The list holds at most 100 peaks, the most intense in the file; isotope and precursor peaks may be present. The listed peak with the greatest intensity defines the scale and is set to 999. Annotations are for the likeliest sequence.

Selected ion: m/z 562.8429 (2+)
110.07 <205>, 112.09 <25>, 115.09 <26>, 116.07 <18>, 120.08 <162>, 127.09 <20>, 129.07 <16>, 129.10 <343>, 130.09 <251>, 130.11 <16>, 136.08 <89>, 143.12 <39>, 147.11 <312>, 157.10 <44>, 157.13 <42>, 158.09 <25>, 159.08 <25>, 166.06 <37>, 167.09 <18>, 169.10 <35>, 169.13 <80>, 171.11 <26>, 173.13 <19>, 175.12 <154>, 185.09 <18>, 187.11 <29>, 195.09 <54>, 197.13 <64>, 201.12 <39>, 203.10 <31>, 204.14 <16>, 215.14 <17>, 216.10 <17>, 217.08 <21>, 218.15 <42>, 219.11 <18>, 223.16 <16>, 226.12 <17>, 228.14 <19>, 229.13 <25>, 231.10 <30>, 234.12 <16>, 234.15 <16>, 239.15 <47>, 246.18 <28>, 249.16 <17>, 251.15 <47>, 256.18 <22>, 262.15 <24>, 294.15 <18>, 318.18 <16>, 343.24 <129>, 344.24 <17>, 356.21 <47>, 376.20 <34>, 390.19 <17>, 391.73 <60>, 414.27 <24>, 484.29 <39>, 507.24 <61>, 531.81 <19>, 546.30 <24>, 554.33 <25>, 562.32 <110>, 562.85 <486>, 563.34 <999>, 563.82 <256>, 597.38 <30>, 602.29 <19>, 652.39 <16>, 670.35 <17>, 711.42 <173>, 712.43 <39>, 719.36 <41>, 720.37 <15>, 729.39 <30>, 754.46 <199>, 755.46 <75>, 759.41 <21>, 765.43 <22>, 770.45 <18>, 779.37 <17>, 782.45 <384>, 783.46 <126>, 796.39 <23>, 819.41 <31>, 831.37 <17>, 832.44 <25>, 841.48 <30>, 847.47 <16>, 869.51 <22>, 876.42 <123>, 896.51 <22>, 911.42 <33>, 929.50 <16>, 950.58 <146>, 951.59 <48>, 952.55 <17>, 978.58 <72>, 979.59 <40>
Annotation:
  112.09 imm R-NH3
  129.10 y_1-H2O+
  130.09 y_1-NH3+
  130.11 y_1-H2O+ isotope
  147.11 y_1+
  239.15 b_2-NH3+
  246.18 y_2+
  256.18 b_2+
  343.24 y_3+
  344.24 y_3+ isotope
  356.21 b_6++
  391.73 b_7++
  414.27 y_4+
  484.29 b_4+
  554.33 precursor-NH3++
  562.85 precursor++
  597.38 b_5+
  711.42 b_6+
  712.43 b_6+ isotope
  754.46 a_7+
  755.46 a_7+ isotope
  765.43 b_7-NH3+
  770.45 y_7+
  782.45 b_7+
  783.46 b_7+ isotope
  869.51 y_8+
  950.58 a_9+
  951.59 a_9+ isotope
  978.58 b_9+
  979.59 b_9+ isotope
Suggested sequence: VRVELNAPVK 99%
Mods: none; Monoisotopic mass: 1123.6713 Da; Error: -0.1 ppm; Matched intensity: 47%; Bond coverage: 8 of 9; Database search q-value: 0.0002; From protein: Histidine--tRNA ligase, cytoplasmic (LOC123191393, A0A3B5ZRV5); Location: 225-234; Protein's organism: Triticum aestivum; Observed mass: 1123.671 Da

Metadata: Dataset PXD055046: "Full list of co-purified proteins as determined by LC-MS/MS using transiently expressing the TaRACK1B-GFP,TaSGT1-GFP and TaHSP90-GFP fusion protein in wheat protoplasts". Material from Triticum aestivum was analysed. Sample details: material: protoplasts; genotype: transient expression of TaSGT1-GFP; treatment: bait TaSGT1-GFP; time: 16 h after transfection; extract: immunoprecipitation eluate. Peptides were generated by digestion with trypsin. Precursors were fragmented using HCD.